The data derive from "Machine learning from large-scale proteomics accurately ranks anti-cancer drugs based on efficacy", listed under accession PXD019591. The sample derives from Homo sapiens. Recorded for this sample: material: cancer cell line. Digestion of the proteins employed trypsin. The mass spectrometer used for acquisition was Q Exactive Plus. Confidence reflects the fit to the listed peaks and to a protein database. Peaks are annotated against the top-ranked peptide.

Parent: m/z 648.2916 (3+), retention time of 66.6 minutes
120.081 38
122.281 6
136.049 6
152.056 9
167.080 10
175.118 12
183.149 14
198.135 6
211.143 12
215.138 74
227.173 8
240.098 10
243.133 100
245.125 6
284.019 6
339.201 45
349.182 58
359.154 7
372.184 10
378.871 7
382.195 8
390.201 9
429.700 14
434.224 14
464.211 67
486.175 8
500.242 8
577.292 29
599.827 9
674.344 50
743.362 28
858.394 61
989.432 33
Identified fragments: 175.118 (y1 +R) | 349.182 (y3 +SS) | 464.211 (y4 +D) | 577.292 (y5 +L) | 674.344 (y6 +P) | 243.133 (b2 +LE) | 390.201 (b3 +F) | 245.125 (y2-NH3) | 743.362 (y7-H3PO4) | 858.394 (y8-H3PO4) | 429.700 (y8-H3PO4²⁺) | 989.432 (y9-H3PO4) | 215.138 (a2) | 183.149 (int(PL-CO)) | 211.143 (int(PL)) | 339.201 (int(PLQ)) | 120.081 (F immonium)
Rank 1: LEFPLQQMDS(+79.97)PLDSSR
Estimated confidence: confident, 99%
Modifications: phosphorylation on S10
Precursor error: -0.7 ppm
Intensity explained: 83%
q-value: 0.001
From protein: Translation initiation factor eIF2B subunit epsilon (EIF2B5, Q13144)
Observed mass: 1941.853 Da
Peptide ends: one end was not made by the enzyme
Order not fixed by the main ion series: L1-E2, P4-S10